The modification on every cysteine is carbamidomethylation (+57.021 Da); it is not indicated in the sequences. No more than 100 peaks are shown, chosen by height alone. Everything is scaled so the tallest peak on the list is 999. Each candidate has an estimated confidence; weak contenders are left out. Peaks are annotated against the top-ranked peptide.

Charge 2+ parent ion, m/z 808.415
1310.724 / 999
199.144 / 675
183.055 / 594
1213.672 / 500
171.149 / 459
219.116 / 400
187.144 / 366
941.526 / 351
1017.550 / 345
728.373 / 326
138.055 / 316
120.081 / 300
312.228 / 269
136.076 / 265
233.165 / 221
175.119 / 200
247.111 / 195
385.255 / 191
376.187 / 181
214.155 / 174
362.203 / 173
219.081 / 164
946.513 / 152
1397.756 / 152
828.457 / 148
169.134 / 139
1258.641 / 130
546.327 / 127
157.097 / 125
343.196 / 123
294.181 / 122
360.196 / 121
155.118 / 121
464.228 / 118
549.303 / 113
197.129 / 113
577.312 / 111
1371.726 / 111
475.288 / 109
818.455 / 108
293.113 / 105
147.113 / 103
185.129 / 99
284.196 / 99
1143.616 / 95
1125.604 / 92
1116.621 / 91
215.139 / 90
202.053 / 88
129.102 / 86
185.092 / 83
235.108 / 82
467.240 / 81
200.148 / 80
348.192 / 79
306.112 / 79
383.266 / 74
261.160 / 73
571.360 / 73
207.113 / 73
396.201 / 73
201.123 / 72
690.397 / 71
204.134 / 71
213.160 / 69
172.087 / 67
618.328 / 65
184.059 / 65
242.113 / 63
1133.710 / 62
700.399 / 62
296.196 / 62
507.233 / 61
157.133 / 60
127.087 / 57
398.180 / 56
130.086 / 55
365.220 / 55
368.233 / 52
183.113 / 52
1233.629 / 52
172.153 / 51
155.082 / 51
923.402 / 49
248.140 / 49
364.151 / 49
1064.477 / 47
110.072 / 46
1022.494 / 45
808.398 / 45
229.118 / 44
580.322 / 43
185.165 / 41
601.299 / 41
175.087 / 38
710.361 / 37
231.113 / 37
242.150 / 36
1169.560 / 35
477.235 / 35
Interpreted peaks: 175.119 -> y_1, 464.228 -> y_4, 577.312 -> y_5, 690.397 -> y_6, 818.455 -> y_7, 946.513 -> y_8, 1017.550 -> y_9, 1116.621 -> y_10, 1213.672 -> y_11, 1310.724 -> y_12, 1397.756 -> y_13, 219.081 -> b_2, 306.112 -> b_3, 155.082 -> b_2-CH4SO, 242.113 -> b_3-CH4SO, 1022.494 -> b_10-NH3, 294.181 -> internal PPV, 365.220 -> internal PPVA
Call: AM[Oxidation]SPPVAQQILSAMR
How sure: almost certain, 99%
Elemental formula: C68H118N20O21S2
Intensity explained: 25%
Backbone bonds with an ion: 11 of 14
Cleavage: one end was not made by the enzyme

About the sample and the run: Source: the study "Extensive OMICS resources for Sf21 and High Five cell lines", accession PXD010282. Organisms in this study: Spodoptera frugiperda and Trichoplusia ni. Conditions of this sample: strain: Sf21; material: cells; extract: tryptic peptides, high pH reversed-phase prefractionated; method: MaxQuant Andromeda peak list, HCD FTMS. Digestion enzyme: trypsin. Processing: isotope clusters collapsed and converted to charge 1; other peaks left as measured.